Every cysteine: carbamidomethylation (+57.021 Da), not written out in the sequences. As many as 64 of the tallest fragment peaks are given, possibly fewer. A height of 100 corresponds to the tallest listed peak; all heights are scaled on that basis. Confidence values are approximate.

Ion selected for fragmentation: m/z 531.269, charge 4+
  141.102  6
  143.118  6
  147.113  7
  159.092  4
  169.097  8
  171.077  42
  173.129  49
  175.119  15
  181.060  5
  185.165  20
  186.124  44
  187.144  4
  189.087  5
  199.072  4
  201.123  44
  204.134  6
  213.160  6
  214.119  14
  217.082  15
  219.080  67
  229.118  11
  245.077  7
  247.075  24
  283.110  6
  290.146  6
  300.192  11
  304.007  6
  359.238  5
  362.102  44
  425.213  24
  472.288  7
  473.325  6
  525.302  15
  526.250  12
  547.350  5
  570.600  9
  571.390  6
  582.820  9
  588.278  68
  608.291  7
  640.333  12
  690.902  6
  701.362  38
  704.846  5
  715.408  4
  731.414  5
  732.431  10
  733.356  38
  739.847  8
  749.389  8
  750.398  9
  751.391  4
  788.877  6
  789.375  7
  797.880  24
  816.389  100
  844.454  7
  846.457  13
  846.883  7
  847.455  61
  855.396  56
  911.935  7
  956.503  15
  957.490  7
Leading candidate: SLVIDEGEDDLGRGGHPLSR, high, 99%
Elemental formula: C88H144N28O33
Cleavages seen: 11 of 19
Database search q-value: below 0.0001
Fragment annotation: 175.119 [y1]; 472.288 [y4]; 525.302 [y10^2]; 582.820 [y11^2]; 640.333 [y12^2]; 704.846 [y13^2]; 733.356 [y14^2]; 797.880 [y15^2]; 855.396 [y16^2]; 570.600 [y16^3]; 911.935 [y17^2]; 608.291 [y17^3]; 201.123 [b2]; 300.192 [b3]; 788.877 [y15-H2O^2]; 789.375 [y15-NH3^2]; 846.883 [y16-NH3^2]; 173.129 [a2]
Likely interfering peptide: DMDLYSYR [z=2] - 247.075 [b2]; 362.102 [b3]; 425.213 [y3]; 588.278 [y4]; 701.362 [y5]; 816.389 [y6]

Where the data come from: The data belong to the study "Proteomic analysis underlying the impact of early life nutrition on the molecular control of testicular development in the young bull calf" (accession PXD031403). The sample was obtained from Bos taurus. Proteolytic enzyme: trypsin. Note that the data were acquired on Q Exactive with HCD fragmentation.